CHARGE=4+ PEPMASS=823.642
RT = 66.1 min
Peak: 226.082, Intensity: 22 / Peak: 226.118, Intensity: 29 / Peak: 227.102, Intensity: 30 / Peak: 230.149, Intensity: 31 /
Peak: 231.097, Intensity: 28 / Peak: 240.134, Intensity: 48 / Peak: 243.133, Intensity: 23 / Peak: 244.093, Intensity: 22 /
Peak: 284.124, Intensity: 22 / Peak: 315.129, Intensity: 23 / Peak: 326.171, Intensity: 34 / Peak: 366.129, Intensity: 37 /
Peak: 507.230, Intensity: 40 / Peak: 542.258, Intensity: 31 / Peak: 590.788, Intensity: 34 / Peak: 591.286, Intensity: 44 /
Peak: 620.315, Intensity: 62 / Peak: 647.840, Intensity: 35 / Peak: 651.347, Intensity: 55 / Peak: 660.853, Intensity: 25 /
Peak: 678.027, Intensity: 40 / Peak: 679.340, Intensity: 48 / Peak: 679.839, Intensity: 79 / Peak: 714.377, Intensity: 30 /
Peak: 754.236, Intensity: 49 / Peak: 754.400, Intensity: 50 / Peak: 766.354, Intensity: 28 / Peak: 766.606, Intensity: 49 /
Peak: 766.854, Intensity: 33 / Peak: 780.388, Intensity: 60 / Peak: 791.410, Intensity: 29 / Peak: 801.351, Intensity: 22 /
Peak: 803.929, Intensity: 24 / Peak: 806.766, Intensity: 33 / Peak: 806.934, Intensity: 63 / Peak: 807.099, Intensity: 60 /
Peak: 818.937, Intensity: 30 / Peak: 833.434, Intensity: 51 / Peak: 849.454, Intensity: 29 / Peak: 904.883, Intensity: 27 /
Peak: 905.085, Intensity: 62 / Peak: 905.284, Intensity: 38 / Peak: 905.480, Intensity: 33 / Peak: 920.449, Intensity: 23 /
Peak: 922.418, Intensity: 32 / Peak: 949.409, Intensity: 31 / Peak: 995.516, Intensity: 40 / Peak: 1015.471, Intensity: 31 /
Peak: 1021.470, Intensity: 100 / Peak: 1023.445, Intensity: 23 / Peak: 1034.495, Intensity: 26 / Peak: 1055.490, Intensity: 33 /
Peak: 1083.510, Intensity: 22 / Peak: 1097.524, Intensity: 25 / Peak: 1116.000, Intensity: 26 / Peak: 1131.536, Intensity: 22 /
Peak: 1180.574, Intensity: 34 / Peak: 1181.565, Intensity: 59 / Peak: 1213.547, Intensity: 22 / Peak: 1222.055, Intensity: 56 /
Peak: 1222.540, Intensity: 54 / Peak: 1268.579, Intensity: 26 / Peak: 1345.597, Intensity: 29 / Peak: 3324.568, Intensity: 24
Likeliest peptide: KTPGSGAHLPN(deam)GKAMLEEEEDEHTDETLVR [60%] or something unlisted [40%]
Labelled peaks:
833.434 → y7
801.351 → y13++
922.418 → y15++
1023.445 → y17++
1116.000 → y19++
1222.055 → y21++
1021.470 → y28+++
766.354 → y28++++
230.149 → b2
849.454 → b9
714.377 → y6-H2O
1213.547 → y21-NH3++
766.606 → y28++++ iso1
766.854 → y28++++ iso2

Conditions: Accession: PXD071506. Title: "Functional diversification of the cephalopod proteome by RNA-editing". The study's record names Homo sapiens and Doryteuthis pealeii. Enzymatic digestion was performed using trypsin. The peptide ions were fragmented by HCD; the mass spectrometer was Orbitrap Exploris 480.